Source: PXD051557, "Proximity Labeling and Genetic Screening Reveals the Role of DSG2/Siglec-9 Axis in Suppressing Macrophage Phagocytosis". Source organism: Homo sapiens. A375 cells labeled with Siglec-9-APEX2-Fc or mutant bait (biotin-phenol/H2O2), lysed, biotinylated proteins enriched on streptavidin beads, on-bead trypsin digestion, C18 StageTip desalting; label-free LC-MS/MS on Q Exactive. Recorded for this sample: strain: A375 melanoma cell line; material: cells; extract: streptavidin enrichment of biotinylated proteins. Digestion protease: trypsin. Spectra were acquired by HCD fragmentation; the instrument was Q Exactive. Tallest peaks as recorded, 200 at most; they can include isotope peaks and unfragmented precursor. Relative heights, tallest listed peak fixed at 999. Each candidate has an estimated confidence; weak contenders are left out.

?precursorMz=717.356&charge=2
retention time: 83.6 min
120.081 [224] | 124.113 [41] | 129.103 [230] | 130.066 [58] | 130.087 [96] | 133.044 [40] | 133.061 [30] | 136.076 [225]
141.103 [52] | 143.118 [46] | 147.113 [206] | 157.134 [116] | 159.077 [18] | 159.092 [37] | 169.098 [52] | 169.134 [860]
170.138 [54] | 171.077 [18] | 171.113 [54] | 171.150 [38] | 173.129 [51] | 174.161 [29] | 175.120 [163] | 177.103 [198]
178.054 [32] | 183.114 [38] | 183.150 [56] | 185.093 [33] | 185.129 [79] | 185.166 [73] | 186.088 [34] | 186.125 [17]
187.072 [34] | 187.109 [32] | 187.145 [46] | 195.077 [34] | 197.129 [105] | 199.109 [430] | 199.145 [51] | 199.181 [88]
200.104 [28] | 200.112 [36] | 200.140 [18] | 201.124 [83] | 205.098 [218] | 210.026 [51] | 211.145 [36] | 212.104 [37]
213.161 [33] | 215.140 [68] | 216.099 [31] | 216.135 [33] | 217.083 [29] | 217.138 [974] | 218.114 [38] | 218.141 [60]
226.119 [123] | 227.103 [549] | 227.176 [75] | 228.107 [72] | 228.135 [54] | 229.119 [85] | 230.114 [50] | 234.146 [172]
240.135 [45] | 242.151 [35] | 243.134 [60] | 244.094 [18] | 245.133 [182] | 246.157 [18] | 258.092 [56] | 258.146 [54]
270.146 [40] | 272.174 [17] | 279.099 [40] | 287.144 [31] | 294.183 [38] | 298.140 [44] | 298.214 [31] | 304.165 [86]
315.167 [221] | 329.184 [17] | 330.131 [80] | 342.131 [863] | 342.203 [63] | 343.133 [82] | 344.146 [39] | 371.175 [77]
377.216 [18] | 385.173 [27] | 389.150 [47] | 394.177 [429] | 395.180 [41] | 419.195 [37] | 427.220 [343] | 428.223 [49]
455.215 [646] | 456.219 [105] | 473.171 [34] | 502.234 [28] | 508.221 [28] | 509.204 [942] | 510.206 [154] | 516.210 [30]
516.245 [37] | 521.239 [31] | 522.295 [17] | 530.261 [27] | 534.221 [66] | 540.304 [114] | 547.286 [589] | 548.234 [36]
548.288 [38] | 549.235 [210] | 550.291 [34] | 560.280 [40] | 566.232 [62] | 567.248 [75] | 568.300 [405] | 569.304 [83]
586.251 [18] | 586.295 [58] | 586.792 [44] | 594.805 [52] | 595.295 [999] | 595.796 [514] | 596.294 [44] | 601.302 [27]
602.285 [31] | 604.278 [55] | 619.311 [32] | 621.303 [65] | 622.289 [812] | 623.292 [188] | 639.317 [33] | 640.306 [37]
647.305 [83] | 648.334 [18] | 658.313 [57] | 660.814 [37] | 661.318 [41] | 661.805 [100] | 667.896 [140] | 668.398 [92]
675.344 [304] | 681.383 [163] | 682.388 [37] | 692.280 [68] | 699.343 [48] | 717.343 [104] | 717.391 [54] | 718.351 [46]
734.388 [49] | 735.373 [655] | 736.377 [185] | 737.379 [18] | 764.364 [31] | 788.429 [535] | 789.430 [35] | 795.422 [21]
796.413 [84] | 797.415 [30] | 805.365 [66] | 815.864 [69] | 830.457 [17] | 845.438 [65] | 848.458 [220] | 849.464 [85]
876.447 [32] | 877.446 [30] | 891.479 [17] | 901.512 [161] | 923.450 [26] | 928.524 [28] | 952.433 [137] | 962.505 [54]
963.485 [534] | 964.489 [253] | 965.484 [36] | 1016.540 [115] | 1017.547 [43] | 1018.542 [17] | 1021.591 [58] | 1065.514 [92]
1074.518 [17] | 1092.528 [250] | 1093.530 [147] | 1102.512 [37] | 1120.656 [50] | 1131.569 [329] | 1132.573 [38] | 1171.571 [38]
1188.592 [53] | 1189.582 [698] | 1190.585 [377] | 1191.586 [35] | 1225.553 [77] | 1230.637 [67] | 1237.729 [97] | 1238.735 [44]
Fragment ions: y1 (147.113) | y2 (234.146) | y3 (394.177) | y4 (509.204) | y5 (622.289) | y6 (735.373) | y7 (848.458) | y8 (963.485) | y9 (1092.528) | y10 (1189.582) | y10^2 (595.295) | y11^2 (660.814) | b2 (245.133) | b5 (586.251) | b6 (699.343) | y1-H2O (129.103) | y1-NH3 (130.087) | y2-H2O (216.135) | y5-H2O (604.278) | y9-H2O (1074.518) | y10-H2O (1171.571) | y10-H2O^2 (586.295) | a2 (217.138) | internal PED (342.131) | internal DII (342.203) | internal IN[+0.9840]C[+57.0215] (389.150) | internal PEDI (455.215) | internal MPED (473.171) | internal IIN[+0.9840]C[+57.0215] (502.234) | internal PEDII (568.300) | internal PEDIII (681.383) | immonium C(cam) (133.044) | a2 13C (218.141) | internal PED 13C (343.133) | y3 13C (395.180) | internal PEDI 13C (456.219) | y4 13C (510.206) | internal PEDII 13C (569.304) | y10-H2O^2 13C (586.792) | y10^2 13C (595.796) | y10^2 13C2 (596.294) | y5 13C (623.292) | y11^2 13C (661.318) | internal PEDIII 13C (682.388) | y6 13C (736.377) | y6 13C2 (737.379) | y7 13C (849.464) | y8 13C (964.489) | y8 13C2 (965.484) | y9 13C (1093.530) | y10 13C (1190.585) | y10 13C2 (1191.586)
Candidates:
  IMPEDIIIN[+0.9840]C[+57.0215]SK [99%]
Bonds covered: 11 of 11
Protein match: DNA topoisomerase 1 (TOP1, P11387)
Protein's organism: Homo sapiens